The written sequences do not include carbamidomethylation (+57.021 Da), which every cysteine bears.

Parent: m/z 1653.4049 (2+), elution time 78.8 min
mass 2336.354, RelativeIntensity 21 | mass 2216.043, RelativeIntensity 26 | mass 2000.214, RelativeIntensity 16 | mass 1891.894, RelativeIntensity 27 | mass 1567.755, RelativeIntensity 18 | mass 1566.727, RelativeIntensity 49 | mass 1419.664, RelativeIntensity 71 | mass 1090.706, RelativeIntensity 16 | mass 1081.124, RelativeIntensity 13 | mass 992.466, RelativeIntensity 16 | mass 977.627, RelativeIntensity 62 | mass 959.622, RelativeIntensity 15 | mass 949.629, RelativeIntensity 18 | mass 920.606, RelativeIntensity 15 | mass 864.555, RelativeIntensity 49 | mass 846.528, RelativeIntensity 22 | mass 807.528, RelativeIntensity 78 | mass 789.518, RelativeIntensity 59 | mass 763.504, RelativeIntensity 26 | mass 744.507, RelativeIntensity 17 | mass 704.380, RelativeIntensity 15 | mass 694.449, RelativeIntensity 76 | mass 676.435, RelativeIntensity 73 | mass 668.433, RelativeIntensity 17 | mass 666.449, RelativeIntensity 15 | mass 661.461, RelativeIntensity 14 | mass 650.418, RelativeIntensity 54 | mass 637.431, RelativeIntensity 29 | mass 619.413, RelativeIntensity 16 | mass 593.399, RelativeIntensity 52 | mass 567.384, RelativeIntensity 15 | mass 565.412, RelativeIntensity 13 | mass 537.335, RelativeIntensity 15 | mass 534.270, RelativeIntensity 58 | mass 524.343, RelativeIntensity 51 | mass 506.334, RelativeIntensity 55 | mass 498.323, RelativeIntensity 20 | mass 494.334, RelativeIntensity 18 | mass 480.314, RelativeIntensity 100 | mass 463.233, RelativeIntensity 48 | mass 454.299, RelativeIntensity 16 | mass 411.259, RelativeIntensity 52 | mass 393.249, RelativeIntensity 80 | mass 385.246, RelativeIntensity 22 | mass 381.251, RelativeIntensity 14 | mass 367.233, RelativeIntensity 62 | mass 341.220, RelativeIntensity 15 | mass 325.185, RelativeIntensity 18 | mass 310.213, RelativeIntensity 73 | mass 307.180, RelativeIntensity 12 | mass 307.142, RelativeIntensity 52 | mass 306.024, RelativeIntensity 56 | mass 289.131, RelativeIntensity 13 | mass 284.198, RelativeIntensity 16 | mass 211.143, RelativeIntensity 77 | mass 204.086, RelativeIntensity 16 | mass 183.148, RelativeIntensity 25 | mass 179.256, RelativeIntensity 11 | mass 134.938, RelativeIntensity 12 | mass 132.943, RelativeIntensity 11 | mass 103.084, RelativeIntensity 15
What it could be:
- GLLPLVTILGLPNLPIDFPTSAACQAVAGVCK - confident
Modifications: only the fixed ones; Precursor mass error: +0.8 ppm; Matched intensity: 58%; Backbone bonds with an ion: 17 of 31; Protein: E3 ubiquitin-protein ligase HUWE1 (HUWE1, Q7Z6Z7)
Matched peaks:
mass 2336.354, RelativeIntensity 21, assignment unassigned | mass 2216.043, RelativeIntensity 26, assignment y21 | mass 2000.214, RelativeIntensity 16, assignment unassigned | mass 1891.894, RelativeIntensity 27, assignment y18 | mass 1567.755, RelativeIntensity 18, assignment unassigned | mass 1566.727, RelativeIntensity 49, assignment y15 | mass 1419.664, RelativeIntensity 71, assignment y14 | mass 1090.706, RelativeIntensity 16, assignment b11 | mass 1081.124, RelativeIntensity 13, assignment unassigned | mass 992.466, RelativeIntensity 16, assignment y9 | mass 977.627, RelativeIntensity 62, assignment b10 | mass 959.622, RelativeIntensity 15, assignment b10-H2O | mass 949.629, RelativeIntensity 18, assignment unassigned | mass 920.606, RelativeIntensity 15, assignment b9 | mass 864.555, RelativeIntensity 49, assignment unassigned | mass 846.528, RelativeIntensity 22, assignment unassigned | mass 807.528, RelativeIntensity 78, assignment b8 | mass 789.518, RelativeIntensity 59, assignment b8-H2O | mass 763.504, RelativeIntensity 26, assignment unassigned | mass 744.507, RelativeIntensity 17, assignment unassigned | mass 704.380, RelativeIntensity 15, assignment y7 | mass 694.449, RelativeIntensity 76, assignment b7 | mass 676.435, RelativeIntensity 73, assignment b7-H2O | mass 668.433, RelativeIntensity 17, assignment unassigned | mass 666.449, RelativeIntensity 15, assignment a7 | mass 661.461, RelativeIntensity 14, assignment unassigned | mass 650.418, RelativeIntensity 54, assignment unassigned | mass 637.431, RelativeIntensity 29, assignment unassigned | mass 619.413, RelativeIntensity 16, assignment unassigned | mass 593.399, RelativeIntensity 52, assignment b6 | mass 567.384, RelativeIntensity 15, assignment unassigned | mass 565.412, RelativeIntensity 13, assignment unassigned | mass 537.335, RelativeIntensity 15, assignment unassigned | mass 534.270, RelativeIntensity 58, assignment y5 | mass 524.343, RelativeIntensity 51, assignment int PLVTI | mass 506.334, RelativeIntensity 55, assignment unassigned | mass 498.323, RelativeIntensity 20, assignment unassigned | mass 494.334, RelativeIntensity 18, assignment b5 | mass 480.314, RelativeIntensity 100, assignment unassigned | mass 463.233, RelativeIntensity 48, assignment y4 | mass 454.299, RelativeIntensity 16, assignment unassigned | mass 411.259, RelativeIntensity 52, assignment int PLVT | mass 393.249, RelativeIntensity 80, assignment unassigned | mass 385.246, RelativeIntensity 22, assignment int TILG | mass 381.251, RelativeIntensity 14, assignment b4 | mass 367.233, RelativeIntensity 62, assignment unassigned | mass 341.220, RelativeIntensity 15, assignment unassigned | mass 325.185, RelativeIntensity 18, assignment int LPN | mass 310.213, RelativeIntensity 73, assignment int PLV | mass 307.180, RelativeIntensity 12, assignment unassigned | mass 307.142, RelativeIntensity 52, assignment y2 | mass 306.024, RelativeIntensity 56, assignment unassigned | mass 289.131, RelativeIntensity 13, assignment y2-H2O | mass 284.198, RelativeIntensity 16, assignment b3 | mass 211.143, RelativeIntensity 77, assignment int LP | mass 204.086, RelativeIntensity 16, assignment unassigned | mass 183.148, RelativeIntensity 25, assignment int LP-CO | mass 179.256, RelativeIntensity 11, assignment unassigned | mass 134.938, RelativeIntensity 12, assignment unassigned | mass 132.943, RelativeIntensity 11, assignment unassigned | mass 103.084, RelativeIntensity 15, assignment unassigned

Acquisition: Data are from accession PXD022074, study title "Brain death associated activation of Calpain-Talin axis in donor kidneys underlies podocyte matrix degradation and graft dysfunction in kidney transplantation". The biological material was derived from Homo sapiens. The digestion used trypsin. Data acquired on Q Exactive HF.